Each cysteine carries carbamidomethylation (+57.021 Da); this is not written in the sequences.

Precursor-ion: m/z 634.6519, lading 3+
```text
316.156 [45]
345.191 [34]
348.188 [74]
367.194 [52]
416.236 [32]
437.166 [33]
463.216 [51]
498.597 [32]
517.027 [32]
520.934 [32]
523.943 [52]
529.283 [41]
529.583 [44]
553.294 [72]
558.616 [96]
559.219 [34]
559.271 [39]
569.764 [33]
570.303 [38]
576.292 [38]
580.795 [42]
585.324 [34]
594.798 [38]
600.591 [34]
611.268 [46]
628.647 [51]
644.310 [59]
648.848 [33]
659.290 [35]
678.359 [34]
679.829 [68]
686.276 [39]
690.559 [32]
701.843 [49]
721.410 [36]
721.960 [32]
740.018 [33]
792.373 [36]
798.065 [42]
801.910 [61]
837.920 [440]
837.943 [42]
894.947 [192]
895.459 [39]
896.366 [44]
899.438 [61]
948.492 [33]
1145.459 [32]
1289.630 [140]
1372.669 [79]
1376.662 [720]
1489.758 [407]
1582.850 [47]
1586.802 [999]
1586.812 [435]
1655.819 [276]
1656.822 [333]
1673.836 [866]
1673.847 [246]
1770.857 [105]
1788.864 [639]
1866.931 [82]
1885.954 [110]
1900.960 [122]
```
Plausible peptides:
1. IDSPISEEADRIIDGSGK (confidence 0.99)
Modifications: none
Formula: C79H132N22O32
Intensity explained: 63%
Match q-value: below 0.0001
Protein: Dihydroorotase (D1632_04450, A0A3M7LFV7)
Protein's organism: Chryseobacterium nematophagum
Residues the ladder does not order: E8-R11, G15-K18
Fragment ions:
345.191 y7^2
348.188 y4
463.216 y5
558.616 y16^3
559.271 y6-NH3
576.292 y6
580.795 y11^2
628.647 prec-H2O^3
679.829 y13-H2O^2
894.947 y17^2
1289.630 y12
1376.662 y13
1489.758 y14
1586.802 y15
1655.819 y16-H2O
1656.822 y16-NH3
1673.836 y16
1770.857 y17-H2O
1788.864 y17

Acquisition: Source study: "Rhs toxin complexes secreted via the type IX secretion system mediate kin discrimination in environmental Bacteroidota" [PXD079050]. The biological material was derived from Chryseobacterium nematophagum. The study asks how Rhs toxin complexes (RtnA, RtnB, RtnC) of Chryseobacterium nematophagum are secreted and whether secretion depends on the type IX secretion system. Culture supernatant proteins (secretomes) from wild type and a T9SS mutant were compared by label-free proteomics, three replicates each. Digestion of the proteins employed trypsin. The mass spectrometer used for acquisition was timsTOF HT.